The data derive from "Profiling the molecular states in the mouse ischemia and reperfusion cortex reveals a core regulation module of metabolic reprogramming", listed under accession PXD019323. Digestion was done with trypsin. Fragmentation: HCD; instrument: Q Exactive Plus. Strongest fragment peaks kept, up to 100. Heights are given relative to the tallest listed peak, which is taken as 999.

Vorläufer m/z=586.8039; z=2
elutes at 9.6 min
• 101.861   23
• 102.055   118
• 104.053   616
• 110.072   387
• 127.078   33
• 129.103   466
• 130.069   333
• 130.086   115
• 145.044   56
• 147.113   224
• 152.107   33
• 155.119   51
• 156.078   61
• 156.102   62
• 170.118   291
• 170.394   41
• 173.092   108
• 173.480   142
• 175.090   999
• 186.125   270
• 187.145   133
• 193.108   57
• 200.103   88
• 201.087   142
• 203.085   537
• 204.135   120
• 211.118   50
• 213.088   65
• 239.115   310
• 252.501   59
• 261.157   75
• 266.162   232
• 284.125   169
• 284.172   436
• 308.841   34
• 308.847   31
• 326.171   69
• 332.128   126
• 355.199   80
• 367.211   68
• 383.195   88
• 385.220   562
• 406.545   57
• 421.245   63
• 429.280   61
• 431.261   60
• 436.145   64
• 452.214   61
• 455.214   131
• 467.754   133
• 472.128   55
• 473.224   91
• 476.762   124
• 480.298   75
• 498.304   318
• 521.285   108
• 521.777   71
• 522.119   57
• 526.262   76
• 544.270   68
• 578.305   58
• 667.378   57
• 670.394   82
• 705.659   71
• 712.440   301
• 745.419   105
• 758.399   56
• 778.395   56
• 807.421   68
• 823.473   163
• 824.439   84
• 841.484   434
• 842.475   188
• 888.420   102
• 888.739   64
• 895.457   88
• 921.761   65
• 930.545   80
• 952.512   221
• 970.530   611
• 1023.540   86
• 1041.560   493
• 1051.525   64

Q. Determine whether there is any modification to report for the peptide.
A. Yes, this peptide carries hydroxyisobutyrylation on K5.

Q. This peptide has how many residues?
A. 9 residues long.

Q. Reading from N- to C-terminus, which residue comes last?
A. K, lysine.

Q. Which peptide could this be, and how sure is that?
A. MAEEK(+86.04)LTHK (prob. 0.90)

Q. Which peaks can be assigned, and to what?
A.
imm E: 102.055
imm M: 104.053
imm H: 110.072
y1-H2O+: 129.103
y1-NH3+: 130.086
y1+: 147.113
internal AE-CO: 173.092
a2+: 175.090
internal AE: 201.087
b2+: 203.085
internal TH-CO: 211.118
internal TH: 239.115
y2-H2O+: 266.162
y2+: 284.172
b3+: 332.128
y3-H2O+: 367.211
y3+: 385.220
y6++: 421.245
internal EEK(+86.04)-H2O: 455.214
internal EEK(+86.04): 473.224
y7-H2O++: 476.762
y4-H2O+: 480.298
y4+: 498.304
y8++: 521.285
y5+: 712.440
y6-H2O+: 823.473
y6+: 841.484
y7-H2O+: 952.512
y7+: 970.530
y8-H2O+: 1023.540
y8+: 1041.560

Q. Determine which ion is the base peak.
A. m/z 175.090 is assigned as a2+, that is, the first 2 residues (MA), charge 1+, minus CO.

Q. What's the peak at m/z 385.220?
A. The m/z 385.220 peak is y3+, meaning the last 3 residues (THK), charge 1+.

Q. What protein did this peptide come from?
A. Stathmin (Stmn1, P54227), residues 96 to 104.